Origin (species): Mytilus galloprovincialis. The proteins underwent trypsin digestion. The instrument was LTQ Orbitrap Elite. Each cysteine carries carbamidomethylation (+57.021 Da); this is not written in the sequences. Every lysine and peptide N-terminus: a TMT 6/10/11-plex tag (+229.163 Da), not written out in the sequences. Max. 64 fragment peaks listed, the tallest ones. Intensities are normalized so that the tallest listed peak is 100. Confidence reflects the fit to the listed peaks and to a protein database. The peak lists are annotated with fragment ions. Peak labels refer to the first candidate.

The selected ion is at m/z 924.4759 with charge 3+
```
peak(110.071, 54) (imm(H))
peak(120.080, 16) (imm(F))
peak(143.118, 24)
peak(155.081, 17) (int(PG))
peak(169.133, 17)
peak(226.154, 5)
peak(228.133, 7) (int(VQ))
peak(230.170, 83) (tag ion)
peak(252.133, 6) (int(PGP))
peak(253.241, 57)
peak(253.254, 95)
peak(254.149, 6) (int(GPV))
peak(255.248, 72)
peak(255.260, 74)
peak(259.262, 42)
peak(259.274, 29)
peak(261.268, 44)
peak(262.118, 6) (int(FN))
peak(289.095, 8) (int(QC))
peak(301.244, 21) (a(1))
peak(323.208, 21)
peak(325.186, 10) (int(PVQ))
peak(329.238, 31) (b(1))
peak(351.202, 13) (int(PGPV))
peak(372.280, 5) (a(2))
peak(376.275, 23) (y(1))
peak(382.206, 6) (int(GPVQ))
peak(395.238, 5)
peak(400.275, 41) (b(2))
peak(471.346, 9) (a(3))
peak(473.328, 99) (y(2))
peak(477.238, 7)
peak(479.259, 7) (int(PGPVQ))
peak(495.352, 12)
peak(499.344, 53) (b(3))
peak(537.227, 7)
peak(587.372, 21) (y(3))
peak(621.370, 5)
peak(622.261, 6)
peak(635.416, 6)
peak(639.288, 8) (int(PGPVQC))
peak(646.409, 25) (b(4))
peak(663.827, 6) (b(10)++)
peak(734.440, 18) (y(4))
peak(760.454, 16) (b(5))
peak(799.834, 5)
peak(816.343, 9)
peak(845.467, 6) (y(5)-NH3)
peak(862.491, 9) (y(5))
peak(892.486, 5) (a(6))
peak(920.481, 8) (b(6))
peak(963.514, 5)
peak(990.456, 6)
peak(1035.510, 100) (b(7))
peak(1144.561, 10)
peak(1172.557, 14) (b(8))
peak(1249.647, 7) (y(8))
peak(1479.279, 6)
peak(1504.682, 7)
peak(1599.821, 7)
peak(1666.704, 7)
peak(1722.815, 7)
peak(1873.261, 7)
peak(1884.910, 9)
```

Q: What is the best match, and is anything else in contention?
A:
- VAVFNCDHPGPVQCVQFNPK 99%

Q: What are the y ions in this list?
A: y1, y2, y3, y4, y5 and y8.

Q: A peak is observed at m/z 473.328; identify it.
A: You are looking at y(2) at m/z 473.328, which corresponds to the last 2 residues (PK), charge 1+.